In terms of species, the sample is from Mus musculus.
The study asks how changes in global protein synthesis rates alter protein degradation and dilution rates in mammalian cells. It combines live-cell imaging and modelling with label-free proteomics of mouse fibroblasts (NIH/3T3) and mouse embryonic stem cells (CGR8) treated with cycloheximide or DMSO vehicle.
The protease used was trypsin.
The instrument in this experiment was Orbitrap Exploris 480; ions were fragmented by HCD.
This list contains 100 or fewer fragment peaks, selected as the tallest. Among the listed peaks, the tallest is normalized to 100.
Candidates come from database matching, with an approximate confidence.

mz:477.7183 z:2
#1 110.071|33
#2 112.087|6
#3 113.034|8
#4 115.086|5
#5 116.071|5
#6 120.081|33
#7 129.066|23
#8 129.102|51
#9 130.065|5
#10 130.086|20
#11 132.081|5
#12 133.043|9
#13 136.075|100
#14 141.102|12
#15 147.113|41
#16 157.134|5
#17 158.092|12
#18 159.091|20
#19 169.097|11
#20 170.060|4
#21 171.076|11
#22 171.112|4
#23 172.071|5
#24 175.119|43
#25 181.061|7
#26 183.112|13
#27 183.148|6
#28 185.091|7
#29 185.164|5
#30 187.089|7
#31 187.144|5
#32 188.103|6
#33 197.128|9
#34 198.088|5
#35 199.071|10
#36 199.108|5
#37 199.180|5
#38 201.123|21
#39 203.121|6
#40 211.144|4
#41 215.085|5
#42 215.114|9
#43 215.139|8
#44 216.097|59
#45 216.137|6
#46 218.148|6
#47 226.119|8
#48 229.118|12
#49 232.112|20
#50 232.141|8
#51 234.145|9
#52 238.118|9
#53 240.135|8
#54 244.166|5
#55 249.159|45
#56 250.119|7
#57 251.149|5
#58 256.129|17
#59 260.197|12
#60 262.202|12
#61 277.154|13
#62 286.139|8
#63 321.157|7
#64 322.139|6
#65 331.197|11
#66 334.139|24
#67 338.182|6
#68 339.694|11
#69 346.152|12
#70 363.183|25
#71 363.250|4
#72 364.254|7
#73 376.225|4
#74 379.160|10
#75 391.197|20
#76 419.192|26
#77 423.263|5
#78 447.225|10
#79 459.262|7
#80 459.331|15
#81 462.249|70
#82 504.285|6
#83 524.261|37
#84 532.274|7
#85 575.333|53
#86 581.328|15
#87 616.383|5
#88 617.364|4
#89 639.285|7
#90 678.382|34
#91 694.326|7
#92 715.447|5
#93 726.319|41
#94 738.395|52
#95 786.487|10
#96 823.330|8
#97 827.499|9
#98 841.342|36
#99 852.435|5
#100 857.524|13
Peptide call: LDSDWYR 99%
PTMs: none
Chemical formula: C43H59N11O14
Theoretical neutral mass: 953.4243 Da
Precursor mass error: -2.4 ppm
Share of listed intensity explained: 23%
Cleavages seen: 6 of 6
Protein: SH3 domain-containing protein 19 (Sh3d19, Q91X43)
Protein positions: 693-699
Species: Mus musculus
Interpreted peaks: 175.119 y1+, 338.182 y2+, 524.261 y3+, 639.285 y4+, 726.319 y5+, 841.342 y6+, 229.118 b2+, 158.092 y1-NH3+, 321.157 y2-NH3+, 823.330 y6-H2O+, 201.123 a2+, 112.087 immonium R-NH3, 136.075 immonium Y, 159.091 immonium W
Another precursor seems to contribute: TNYLVMGR (2+, m/z 477.25): 216.097 b2+, 232.141 y2+, 379.160 b3+, 462.249 y4+, 575.333 y5+, 738.395 y6+, 852.435 y7+